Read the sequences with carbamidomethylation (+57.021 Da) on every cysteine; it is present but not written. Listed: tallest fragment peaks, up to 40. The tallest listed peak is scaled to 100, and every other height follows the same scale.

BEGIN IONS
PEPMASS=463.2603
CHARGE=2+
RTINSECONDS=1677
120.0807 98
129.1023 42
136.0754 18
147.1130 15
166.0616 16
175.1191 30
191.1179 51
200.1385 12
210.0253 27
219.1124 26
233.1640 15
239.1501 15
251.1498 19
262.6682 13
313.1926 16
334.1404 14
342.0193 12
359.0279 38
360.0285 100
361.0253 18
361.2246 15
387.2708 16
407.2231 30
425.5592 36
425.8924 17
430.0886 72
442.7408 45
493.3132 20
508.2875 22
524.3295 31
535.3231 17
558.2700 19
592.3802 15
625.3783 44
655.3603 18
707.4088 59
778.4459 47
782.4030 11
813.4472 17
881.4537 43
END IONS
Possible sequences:
1. FADVFAKK (0.99)
Modified residues: none
Molecular formula: C45H68N10O11
Precursor mass error: -0.9 ppm
Intensity explained: 32%
Bonds covered: 5 of 7
Organism: Mus musculus
Order not fixed by the main ion series: F5-K7
Peak labels:
- y1+, 147.11
- y4+, 493.31
- y5+, 592.38
- y6+, 707.41
- y7+, 778.45
- b2+, 219.11
- b3+, 334.14
- y1-H2O+, 129.10
- a2+, 191.12
- immonium F, 120.08

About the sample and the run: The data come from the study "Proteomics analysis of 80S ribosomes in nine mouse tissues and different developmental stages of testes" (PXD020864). Biological source: Mus musculus. Sample details: material: kidney; time: adult; extract: 80S ribosome (monosome) proteins. The digestion used trypsin. Run on Orbitrap Fusion Lumos, fragmented with HCD.